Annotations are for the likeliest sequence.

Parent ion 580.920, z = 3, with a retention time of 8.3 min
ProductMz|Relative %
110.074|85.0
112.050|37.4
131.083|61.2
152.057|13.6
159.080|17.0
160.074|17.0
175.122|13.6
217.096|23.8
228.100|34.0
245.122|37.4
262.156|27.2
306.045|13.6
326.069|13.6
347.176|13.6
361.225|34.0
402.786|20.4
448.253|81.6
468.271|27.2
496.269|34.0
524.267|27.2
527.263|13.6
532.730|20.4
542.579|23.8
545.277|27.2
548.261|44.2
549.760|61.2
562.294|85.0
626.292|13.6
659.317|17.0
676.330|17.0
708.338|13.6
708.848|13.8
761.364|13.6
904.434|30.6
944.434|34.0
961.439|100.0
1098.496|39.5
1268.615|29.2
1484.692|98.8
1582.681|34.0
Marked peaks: 175.122 (y1); 361.225 (y3); 448.253 (y4); 562.294 (y5); 676.330 (y6); 904.434 (y8); 961.439 (y9); 1098.496 (y10); 549.760 (y10(2+)); 1268.615 (y12); 708.338 (y13(2+)); 1582.681 (y14); 326.069 (b3); 245.122 (y2-NH3); 659.317 (y6-NH3); 944.434 (y9-NH3); 626.292 (y12-NH3(2+)); 1484.692 (y14-H3PO4); 228.100 (b3-H3PO4); 545.277 (b6-H3PO4); 131.083 (a2); 548.261 (precursor-H3PO4(3+))
First choice: SAS(+79.97)FGIHGNNNNSVSR (0.75) / S(+79.97)ASFGIHGNNNNSVSR (0.25)
Too few site-determining ions to place the modification firmly.

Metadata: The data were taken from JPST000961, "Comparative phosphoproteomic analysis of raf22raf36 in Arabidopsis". The sample was obtained from Arabidopsis thaliana. The digestion used trypsin. For these measurements the instrument was TripleTOF 5600.